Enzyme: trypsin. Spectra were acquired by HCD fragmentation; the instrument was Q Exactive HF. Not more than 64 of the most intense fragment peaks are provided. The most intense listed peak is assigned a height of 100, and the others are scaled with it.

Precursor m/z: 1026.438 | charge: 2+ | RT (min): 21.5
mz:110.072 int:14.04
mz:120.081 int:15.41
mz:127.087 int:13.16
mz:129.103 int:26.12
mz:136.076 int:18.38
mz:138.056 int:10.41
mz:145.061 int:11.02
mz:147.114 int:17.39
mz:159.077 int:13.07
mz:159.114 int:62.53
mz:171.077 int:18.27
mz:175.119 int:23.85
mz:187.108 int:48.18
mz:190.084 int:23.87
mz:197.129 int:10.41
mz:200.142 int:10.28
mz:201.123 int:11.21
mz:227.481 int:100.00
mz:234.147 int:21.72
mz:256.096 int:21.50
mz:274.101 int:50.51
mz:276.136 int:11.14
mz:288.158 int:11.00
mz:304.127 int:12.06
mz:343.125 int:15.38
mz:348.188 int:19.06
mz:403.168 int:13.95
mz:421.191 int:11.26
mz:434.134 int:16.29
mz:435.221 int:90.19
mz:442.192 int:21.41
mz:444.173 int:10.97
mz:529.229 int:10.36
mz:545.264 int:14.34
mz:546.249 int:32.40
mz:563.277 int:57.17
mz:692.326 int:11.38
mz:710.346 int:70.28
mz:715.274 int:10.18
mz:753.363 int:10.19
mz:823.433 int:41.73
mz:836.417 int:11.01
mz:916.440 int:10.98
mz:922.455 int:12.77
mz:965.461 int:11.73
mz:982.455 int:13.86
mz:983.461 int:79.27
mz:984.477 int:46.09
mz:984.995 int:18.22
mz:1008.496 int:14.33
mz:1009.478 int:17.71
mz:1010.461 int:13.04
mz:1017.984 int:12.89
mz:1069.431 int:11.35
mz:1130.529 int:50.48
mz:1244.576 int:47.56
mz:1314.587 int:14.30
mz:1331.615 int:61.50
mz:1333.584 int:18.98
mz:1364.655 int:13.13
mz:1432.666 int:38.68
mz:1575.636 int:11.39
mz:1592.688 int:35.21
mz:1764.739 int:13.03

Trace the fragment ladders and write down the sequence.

The precursor ion (m/z 1026.438, charge 2+) has a neutral mass of 2050.861 Da.

From the C-terminus, the y series, with water plus one proton (19.018) as its origin:
y1 147.114: +128.096 = K
y2 234.147: +87.033 = S
y3 348.188: +114.041 = N
y4 435.221: +87.033 = S
y5 563.277: +128.056 = Q
y6 710.346: +147.069 = F
y7 823.433: +113.087 = L/I
y8 983.461: +160.028 = C(+57.02)
y9 1130.529: +147.068 = F
y10 1244.576: +114.047 = N
y11 1331.615: +87.039 = S
y12 1432.666: +101.051 = T
y13 1592.688: +160.022 = C(+57.02)
y14 1764.739: +172.051 = D(+57.02)
Going from the last y ion to the whole peptide (MH+): 287.13 = possibly M + R, or T + W

b ladder (N-terminus first), start = proton (1.007):
b2 187.108: +186.101 = possibly S + V
b3 288.158: +101.050 = T
b ion 1069.431: +781.273 = a stretch that the mass alone does not identify

Reading, N- to C-terminus: {186.101}TD(+57.02)C(+57.02)TSNFC(+57.02)LFQSNSK (unresolved stretches are given as masses). I and L are not distinguished.

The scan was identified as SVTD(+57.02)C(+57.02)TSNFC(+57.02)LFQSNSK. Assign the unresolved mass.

SV weighs 186.100, for the gap of 186.101.
Peptide mass: 2050.872 Da (calculated).

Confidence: 90%
Fragment annotation: 120.081 -> imm(F); 129.103 -> y1-18; 147.114 -> y1; 159.114 -> a2; 187.108 -> b2; 201.123 -> int(VT); 234.147 -> y2; 276.136 -> int(FQ); 288.158 -> b3; 348.188 -> y3; 421.191 -> int(FC(+57.02)L); 434.134 -> int(TD(+57.02)C(+57.02)); 435.221 -> y4; 442.192 -> b4-18; 545.264 -> y5-18; 546.249 -> y5-17; 563.277 -> y5; 692.326 -> y6-18; 710.346 -> y6; 823.433 -> y7; 965.461 -> y8-18; 983.461 -> y8; 1069.431 -> b9; 1130.529 -> y9; 1244.576 -> y10; 1314.587 -> y11-17; 1331.615 -> y11; 1432.666 -> y12; 1575.636 -> y13-17; 1592.688 -> y13; 1764.739 -> y14